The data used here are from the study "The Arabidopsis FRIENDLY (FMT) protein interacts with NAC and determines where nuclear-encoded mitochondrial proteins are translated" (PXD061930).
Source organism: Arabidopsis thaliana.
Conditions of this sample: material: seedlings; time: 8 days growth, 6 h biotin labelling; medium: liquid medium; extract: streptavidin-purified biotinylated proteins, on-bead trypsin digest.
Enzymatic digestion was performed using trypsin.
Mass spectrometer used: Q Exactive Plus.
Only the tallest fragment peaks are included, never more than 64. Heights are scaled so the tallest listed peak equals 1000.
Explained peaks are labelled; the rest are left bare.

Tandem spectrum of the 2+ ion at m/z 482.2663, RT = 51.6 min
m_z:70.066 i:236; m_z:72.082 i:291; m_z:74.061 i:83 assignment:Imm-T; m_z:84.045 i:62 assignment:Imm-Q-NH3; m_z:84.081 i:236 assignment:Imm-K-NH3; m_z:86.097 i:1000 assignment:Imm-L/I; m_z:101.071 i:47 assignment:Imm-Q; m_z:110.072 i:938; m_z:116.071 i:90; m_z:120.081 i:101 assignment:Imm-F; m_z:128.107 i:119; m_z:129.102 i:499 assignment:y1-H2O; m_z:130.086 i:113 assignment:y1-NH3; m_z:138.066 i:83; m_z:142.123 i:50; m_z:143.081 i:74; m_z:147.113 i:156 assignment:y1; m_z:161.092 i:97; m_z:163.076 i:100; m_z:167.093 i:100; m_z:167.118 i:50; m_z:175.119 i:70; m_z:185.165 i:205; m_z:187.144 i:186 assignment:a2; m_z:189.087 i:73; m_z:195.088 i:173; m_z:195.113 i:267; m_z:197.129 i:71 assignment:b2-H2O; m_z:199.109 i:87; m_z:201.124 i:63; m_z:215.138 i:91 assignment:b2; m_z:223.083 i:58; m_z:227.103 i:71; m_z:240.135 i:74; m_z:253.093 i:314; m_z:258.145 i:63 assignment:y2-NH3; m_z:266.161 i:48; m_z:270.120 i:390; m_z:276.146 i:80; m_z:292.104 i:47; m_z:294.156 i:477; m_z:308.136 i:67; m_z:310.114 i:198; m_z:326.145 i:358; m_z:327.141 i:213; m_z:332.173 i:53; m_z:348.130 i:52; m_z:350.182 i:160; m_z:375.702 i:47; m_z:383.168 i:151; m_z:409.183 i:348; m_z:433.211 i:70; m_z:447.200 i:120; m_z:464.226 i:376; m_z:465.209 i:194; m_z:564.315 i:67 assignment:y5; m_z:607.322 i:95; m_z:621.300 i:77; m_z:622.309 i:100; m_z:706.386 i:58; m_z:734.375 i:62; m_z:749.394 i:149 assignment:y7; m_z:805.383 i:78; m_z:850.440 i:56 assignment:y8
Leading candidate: LTANAFAQK
Confidence in the match: very high
Other candidates: nothing close
Modifications: none | Formula: C43H70N12O13 | Precursor error: -0.5 ppm | Share of listed intensity explained: 28% | Backbone bonds with an ion: 4 of 8 | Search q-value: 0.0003 | Precursor neutral mass: 962.518 Da | Order not shown by the fragments: A3-N4, A5-Q8